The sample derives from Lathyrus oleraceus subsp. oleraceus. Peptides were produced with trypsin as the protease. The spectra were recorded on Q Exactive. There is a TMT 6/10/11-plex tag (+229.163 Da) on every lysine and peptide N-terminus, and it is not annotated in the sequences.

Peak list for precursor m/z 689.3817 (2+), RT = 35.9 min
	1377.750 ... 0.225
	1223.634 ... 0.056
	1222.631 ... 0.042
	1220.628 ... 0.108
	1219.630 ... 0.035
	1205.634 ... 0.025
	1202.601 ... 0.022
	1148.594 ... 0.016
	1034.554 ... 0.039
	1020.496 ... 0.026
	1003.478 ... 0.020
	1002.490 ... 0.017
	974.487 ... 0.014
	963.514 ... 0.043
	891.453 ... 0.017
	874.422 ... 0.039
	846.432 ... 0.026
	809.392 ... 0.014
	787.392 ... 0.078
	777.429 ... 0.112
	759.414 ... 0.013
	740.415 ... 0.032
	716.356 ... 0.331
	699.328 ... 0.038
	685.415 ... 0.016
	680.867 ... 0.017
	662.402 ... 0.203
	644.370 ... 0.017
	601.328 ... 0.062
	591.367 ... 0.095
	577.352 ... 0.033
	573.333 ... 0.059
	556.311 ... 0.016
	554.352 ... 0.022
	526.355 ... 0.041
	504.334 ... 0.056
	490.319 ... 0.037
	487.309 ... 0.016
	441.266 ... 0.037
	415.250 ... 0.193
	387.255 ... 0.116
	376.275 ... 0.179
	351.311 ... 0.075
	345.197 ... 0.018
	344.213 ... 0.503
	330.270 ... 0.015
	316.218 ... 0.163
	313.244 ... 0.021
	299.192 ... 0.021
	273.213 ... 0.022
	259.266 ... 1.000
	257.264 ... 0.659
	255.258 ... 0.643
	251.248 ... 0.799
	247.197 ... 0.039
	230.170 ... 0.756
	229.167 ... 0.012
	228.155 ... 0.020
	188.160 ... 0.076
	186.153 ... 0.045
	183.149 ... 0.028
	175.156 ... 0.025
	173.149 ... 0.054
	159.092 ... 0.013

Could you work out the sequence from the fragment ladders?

The neutral mass is 1376.749 Da for the 2+ precursor at m/z 689.3817.

y ladder, read from the C-terminal end, beginning with water plus a proton (19.018):
y1 376.275: +357.257 = K(+229.16)
y2 504.334: +128.059 = Q
y3 591.367: +87.033 = S
y4 662.402: +71.035 = A
y5 777.429: +115.027 = D
y6 963.514: +186.085 = W
y7 1034.554: +71.040 = A
Subtract the last y ion from the whole peptide (MH+): 343.20 = N with the terminal +229.16

b-ion ladder, read starting at the N-terminus, from a single proton (1.007):
b1 344.213: +343.206 = N with the terminal +229.16
b2 415.250: +71.037 = A
b3 601.328: +186.078 = W
b4 716.356: +115.028 = D
b5 787.392: +71.036 = A
b6 874.422: +87.030 = S
b7 1002.490: +128.068 = Q
End of the b ladder to MH+ - H2O: 357.26 = K(+229.16)

It matches NAWDASQK, which is 1376.745 Da by calculation.

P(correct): 99%
Annotated peaks:
y1 +K 376.275
y2 +Q 504.334
y3 +S 591.367
y4 +A 662.402
y5 +D 777.429
y6 +W 963.514
y7 +A 1034.554
b1 +N 344.213
b2 +A 415.250
b3 +W 601.328
b4 +D 716.356
b5 +A 787.392
b6 +S 874.422
b7 +Q 1002.490
y2-17 487.309
y5-18 759.414
b4-17 699.328
a1 316.218
a2 387.255
a3 573.333
a6 846.432
a7 974.487
prec-17^2 680.867
prec 1377.750
W immonium 159.092
intact tag 230.170